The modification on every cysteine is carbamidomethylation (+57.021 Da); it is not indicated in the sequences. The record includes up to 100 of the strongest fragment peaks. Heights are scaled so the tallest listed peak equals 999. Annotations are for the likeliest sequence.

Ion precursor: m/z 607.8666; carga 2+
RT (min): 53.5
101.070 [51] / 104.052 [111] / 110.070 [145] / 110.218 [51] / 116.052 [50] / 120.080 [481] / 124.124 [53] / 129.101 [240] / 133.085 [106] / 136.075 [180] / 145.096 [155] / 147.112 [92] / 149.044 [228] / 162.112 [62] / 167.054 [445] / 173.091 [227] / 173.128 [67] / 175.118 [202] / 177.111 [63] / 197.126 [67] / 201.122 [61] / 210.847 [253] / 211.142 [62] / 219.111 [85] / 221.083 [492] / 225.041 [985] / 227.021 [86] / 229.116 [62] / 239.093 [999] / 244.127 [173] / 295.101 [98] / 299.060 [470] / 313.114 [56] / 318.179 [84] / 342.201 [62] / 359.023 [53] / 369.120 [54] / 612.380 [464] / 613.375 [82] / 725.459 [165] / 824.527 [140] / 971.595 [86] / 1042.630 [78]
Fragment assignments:
| m/z | ion |
|---|---|
| 120.080 | immonium F |
| 145.096 | a2 |
| 173.091 | b2 |
| 175.118 | y1 |
| 244.127 | b3 |
| 318.179 | int. AFV |
| 612.380 | y5 |
| 725.459 | y6 |
| 824.527 | y7 |
| 971.595 | y8 |
| 1042.630 | y9 |
Proposed sequence: TAAFVLPILNR (confidence 99%)
PTMs: none
Calculated mass: 1213.7183 Da
Error: +0.3 ppm
Intensity explained: 27%
Cleavages seen: 6 of 10
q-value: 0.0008
Observed mass: 1213.719 Da

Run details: The digesting enzyme was trypsin. Spectra from Q Exactive HF-X.